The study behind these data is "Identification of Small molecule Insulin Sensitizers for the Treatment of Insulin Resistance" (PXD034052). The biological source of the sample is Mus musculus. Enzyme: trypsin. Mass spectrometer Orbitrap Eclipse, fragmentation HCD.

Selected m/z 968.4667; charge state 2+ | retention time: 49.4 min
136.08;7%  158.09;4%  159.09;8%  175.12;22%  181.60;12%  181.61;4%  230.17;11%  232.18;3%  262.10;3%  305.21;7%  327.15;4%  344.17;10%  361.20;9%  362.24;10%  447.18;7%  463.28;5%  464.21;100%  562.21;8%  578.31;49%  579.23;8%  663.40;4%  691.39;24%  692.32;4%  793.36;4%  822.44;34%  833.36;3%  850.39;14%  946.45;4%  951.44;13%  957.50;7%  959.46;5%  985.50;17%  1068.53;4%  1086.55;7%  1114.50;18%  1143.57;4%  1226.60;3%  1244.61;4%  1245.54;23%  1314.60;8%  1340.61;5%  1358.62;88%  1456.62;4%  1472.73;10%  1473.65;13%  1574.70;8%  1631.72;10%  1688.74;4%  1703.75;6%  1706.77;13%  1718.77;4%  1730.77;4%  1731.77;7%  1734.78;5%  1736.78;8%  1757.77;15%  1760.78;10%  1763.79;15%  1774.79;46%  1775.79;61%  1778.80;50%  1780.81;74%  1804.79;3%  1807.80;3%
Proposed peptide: [TMTpro]-GTDIMYTGTLDCWR (99%)
Modified residues: a TMTpro tag on the N-terminus
Explained intensity: 60%
Species: Mus musculus
Neutral mass: 1934.919 Da
Order not fixed by the main ion series: none
Peak labels: 175.12 y1, 361.20 y2, 464.21 y3, 579.23 y4, 692.32 y5, 793.36 y6, 850.39 y7, 951.44 y8, 1114.50 y9, 1245.54 y10, 1358.62 y11, 1473.65 y12, 1574.70 y13, 362.24 b1, 463.28 b2, 578.31 b3, 691.39 b4, 822.44 b5, 985.50 b6, 1086.55 b7, 1143.57 b8, 1244.61 b9, 1472.73 b11, 158.09 y1-NH3, 344.17 y2-NH3, 447.18 y3-NH3, 562.21 y4-NH3, 833.36 y7-NH3, 1340.61 y11-H2O, 1456.62 y12-NH3, 1068.53 b7-H2O, 1226.60 b9-H2O, 663.40 a4, 957.50 a6, 959.46 precursor-H2O 2+, 136.08 immonium Y, 159.09 immonium W, 305.21 intact tag